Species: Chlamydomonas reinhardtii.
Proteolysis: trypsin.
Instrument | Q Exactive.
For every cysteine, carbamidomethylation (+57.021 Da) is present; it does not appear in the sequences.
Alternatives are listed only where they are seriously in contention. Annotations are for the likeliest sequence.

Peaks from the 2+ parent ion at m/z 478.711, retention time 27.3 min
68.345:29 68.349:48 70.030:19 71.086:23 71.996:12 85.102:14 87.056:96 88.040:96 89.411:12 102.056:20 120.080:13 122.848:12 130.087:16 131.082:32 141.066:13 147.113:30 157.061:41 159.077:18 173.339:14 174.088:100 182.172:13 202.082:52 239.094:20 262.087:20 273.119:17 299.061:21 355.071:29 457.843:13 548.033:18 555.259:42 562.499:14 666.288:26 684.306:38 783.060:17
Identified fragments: 147.113 y1; 555.259 y4; 684.306 y5; 202.082 b2; 273.119 b3; 130.087 y1-NH3; 666.288 y5-H2O; 87.056 a1; 174.088 a2; 131.082 internal SA-CO; 141.066 internal SA-H2O; 159.077 internal SA; 262.087 internal TC; 102.056 imm(E); 120.080 imm(F)
Peptide candidates: {"NSAETCFK": "probable, 95%"}
Modifications: only the fixed ones
Elemental formula: C39H61N11O15S
Explained intensity: 53%
Taxon: Chlamydomonas reinhardtii
Measured neutral mass: 955.407 Da